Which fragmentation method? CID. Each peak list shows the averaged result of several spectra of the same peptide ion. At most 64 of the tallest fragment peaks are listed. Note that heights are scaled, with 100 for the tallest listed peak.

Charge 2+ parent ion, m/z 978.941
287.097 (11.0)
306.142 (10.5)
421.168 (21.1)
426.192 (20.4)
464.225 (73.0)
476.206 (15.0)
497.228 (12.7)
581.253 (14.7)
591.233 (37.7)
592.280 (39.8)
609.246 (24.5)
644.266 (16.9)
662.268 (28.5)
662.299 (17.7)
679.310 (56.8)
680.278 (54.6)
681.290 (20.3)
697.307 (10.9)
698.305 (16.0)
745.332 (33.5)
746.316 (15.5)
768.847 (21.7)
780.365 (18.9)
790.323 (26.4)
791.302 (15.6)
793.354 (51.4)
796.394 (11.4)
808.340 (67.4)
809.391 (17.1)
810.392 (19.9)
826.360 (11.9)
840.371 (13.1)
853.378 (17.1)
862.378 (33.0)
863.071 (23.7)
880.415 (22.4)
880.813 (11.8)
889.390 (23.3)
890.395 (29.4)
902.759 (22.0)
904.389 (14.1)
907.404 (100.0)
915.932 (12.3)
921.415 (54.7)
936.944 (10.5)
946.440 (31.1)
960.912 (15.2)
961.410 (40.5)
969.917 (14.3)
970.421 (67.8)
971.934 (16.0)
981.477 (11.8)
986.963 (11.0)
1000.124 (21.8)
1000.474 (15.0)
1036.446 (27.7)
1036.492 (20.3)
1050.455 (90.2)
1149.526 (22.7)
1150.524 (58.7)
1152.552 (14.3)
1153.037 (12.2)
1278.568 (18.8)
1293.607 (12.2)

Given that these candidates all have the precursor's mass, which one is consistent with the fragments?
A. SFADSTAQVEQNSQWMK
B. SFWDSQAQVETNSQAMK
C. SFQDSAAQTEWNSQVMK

A, peptide SFADSTAQVEQNSQWMK. b and y ions matched in the spectrum: 17 for A, 1 for B and 0 for C.

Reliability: near certain
Annotation: [(464.225, "y3"), (592.280, "y4"), (679.310, "y5"), (793.354, "y6"), (921.415, "y7"), (1050.455, "y8"), (1149.526, "y9"), (768.847, "y13²⁺"), (826.360, "y14²⁺"), (306.142, "b3"), (421.168, "b4"), (609.246, "b6"), (680.278, "b7"), (808.340, "b8"), (907.404, "b9"), (1036.446, "b10"), (1278.568, "b12"), (662.299, "y5-NH3"), (904.389, "y7-NH3"), (853.378, "y15-NH3²⁺"), (591.233, "b6-H2O"), (662.268, "b7-H2O"), (790.323, "b8-H2O"), (791.302, "b8-NH3"), (889.390, "b9-H2O"), (890.395, "b9-NH3"), (581.253, "a6"), (969.917, "p-H2O²⁺"), (970.421, "p-NH3²⁺"), (681.290, "b7 iso1")]